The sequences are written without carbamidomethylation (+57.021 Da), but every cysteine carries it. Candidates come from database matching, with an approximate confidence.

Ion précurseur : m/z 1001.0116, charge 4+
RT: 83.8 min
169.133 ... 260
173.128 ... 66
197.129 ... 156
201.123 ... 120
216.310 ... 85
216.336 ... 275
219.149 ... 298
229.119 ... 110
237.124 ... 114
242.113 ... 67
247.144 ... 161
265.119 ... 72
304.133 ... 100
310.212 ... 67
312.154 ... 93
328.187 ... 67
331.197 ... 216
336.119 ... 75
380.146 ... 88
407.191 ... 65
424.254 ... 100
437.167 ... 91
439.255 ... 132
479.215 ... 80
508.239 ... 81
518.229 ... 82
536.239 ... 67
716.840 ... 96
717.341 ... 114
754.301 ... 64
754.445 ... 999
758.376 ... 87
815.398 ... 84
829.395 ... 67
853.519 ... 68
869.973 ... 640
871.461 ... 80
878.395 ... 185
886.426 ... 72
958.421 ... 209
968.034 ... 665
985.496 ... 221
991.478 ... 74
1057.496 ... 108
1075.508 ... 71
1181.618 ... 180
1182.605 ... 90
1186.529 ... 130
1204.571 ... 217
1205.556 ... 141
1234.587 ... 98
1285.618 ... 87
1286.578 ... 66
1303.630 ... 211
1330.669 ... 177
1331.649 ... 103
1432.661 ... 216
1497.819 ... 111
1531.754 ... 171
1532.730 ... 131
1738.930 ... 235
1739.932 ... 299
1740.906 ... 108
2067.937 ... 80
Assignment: FVPREEGPYEVEVTYDGVPVPGSPFSLEAVPPTKPSK
ID confidence: high
Modified residues: none
Elemental formula: C185H278N42O57
Calculated mass: 4000.0146 Da
Matched intensity: 67%
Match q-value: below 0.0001
Protein match: Filamin A (FLNA, F1N169)
Protein positions: 1033-1069
Precursor neutral mass: 4000.017 Da
Order not fixed by the main ion series: F1-V2, P3-E6, P8-Y9, T14-V18, P19-V20, P21-S23, P24-A29, P31-K34, P35-S36
Peak annotations:
169.133 ... 260 internal-VP-CO
173.128 ... 66 internal-VT-CO
197.129 ... 156 internal-VP
201.123 ... 120 internal-VT
216.310 ... 85 unassigned
216.336 ... 275 unassigned
219.149 ... 298 a2
229.119 ... 110 internal-EV
237.124 ... 114 internal-TY-CO
242.113 ... 67 internal-PGS
247.144 ... 161 b2
265.119 ... 72 internal-TY
304.133 ... 100 unassigned
310.212 ... 67 unassigned
312.154 ... 93 unassigned
328.187 ... 67 internal-VEV
331.197 ... 216 y3
336.119 ... 75 internal-YDG
380.146 ... 88 internal-TYD
407.191 ... 65 unassigned
424.254 ... 100 internal-PPTK
437.167 ... 91 internal-TYDG
439.255 ... 132 unassigned
479.215 ... 80 internal-VTYD
508.239 ... 81 unassigned
518.229 ... 82 unassigned
536.239 ... 67 unassigned
716.840 ... 96 b12++
717.341 ... 114 internal-PYEVEV
754.301 ... 64 unassigned
754.445 ... 999 y7
758.376 ... 87 b6
815.398 ... 84 b7
829.395 ... 67 unassigned
853.519 ... 68 y8
869.973 ... 640 y17++
871.461 ... 80 unassigned
878.395 ... 185 unassigned
886.426 ... 72 unassigned
958.421 ... 209 unassigned
968.034 ... 665 y19++
985.496 ... 221 unassigned
991.478 ... 74 unassigned
1057.496 ... 108 b9-H2O
1075.508 ... 71 b9
1181.618 ... 180 unassigned
1182.605 ... 90 unassigned
1186.529 ... 130 unassigned
1204.571 ... 217 b10
1205.556 ... 141 unassigned
1234.587 ... 98 unassigned
1285.618 ... 87 b36+++
1286.578 ... 66 unassigned
1303.630 ... 211 b11
1330.669 ... 177 unassigned
1331.649 ... 103 unassigned
1432.661 ... 216 b12
1497.819 ... 111 y14
1531.754 ... 171 b13
1532.730 ... 131 unassigned
1738.930 ... 235 y17
1739.932 ... 299 y17 isotope
1740.906 ... 108 unassigned
2067.937 ... 80 unassigned

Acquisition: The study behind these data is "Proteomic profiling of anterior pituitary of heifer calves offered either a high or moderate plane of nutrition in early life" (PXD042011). Biological source: Bos taurus. Recorded for this sample: material: anterior pituitary; time: 21 weeks of age. The proteins were cleaved with trypsin. Acquisition details: instrument Q Exactive HF, fragmentation HCD.